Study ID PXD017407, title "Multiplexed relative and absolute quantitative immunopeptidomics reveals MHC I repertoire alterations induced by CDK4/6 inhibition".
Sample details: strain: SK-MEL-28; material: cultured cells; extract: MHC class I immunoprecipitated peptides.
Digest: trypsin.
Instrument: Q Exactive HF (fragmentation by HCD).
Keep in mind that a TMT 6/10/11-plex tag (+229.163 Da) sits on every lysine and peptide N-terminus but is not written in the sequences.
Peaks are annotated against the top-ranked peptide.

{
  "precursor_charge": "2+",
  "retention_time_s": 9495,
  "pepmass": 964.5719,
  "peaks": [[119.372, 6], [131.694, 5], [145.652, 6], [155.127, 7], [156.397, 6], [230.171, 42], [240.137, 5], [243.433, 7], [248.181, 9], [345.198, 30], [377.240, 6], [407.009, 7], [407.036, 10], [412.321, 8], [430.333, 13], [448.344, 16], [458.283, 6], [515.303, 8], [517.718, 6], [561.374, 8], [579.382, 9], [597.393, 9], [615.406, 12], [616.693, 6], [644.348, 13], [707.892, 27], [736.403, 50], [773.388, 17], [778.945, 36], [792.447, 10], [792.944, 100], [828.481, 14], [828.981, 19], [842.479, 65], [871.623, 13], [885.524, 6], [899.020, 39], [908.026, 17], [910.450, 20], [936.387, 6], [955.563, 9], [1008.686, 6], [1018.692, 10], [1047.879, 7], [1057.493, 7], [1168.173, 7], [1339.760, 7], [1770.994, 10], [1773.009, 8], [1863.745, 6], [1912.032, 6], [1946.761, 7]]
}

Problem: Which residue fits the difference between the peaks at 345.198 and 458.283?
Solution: Spacing 113.085 -> leucine or isoleucine (L/I), residue mass 113.084.

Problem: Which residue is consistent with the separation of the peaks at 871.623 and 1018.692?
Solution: Gap 147.069: phenylalanine (F), residue mass 147.068.

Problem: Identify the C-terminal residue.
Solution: The residue is leucine or isoleucine (L/I).

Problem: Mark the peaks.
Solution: {"871.62": "y(6)+", "1018.69": "y(7)+", "345.20": "b(1)+", "458.28": "b(2)+", "515.30": "b(3)+", "644.35": "b(4)+", "773.39": "b(5)+", "910.45": "b(6)+", "707.89": "b(8)++", "736.40": "b(9)++", "792.94": "b(10)++", "842.48": "b(11)++", "899.02": "b(12)++", "955.56": "precursor-H2O++", "230.17": "whole tag"}

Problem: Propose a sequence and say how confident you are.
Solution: DLGEEHFKGLVLI, probability 0.99

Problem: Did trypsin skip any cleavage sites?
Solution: 1: after K8.

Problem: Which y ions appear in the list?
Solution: y6 and y7.

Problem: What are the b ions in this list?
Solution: b1, b2, b3, b4, b5, b6, b8, b9, b10, b11 and b12.